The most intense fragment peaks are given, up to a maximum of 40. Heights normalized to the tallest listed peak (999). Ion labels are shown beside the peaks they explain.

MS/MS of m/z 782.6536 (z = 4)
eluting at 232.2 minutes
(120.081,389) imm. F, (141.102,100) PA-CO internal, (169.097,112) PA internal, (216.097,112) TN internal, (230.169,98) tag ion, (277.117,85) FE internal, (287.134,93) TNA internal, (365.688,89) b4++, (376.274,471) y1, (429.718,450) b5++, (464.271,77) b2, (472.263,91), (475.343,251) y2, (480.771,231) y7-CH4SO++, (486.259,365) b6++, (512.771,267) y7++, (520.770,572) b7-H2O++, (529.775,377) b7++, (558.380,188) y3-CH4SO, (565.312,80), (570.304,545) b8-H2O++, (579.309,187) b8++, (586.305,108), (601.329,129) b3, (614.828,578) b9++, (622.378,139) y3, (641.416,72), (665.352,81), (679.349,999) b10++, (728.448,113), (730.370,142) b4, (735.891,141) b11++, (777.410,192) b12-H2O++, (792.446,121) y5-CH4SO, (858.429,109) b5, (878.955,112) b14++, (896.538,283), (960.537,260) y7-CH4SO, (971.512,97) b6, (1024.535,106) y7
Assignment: [TMT6plex]-AYHEQLSVAEITNAAFEPASM[Oxidation]M[Oxidation]VK[TMT6plex]
P(correct): 0.99
Molecular formula: C132[13C]8H221N31[15N]2O43S2
Monoisotopic mass: 3126.5772 Da
Error: +2.6 ppm
Observed mass: 3126.585 Da
Residues whose order the peaks leave open: A1-Y2, T12-A14, A15-E17, P18-M21

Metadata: The sample was obtained from Chlamydomonas reinhardtii. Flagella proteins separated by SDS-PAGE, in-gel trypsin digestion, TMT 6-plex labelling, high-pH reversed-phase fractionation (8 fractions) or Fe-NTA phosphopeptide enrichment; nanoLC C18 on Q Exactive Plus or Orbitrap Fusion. Conditions of this sample: method: TMT 6-plex, Q Exactive Plus. Proteins were proteolysed with trypsin. Note that fragmentation was by HCD.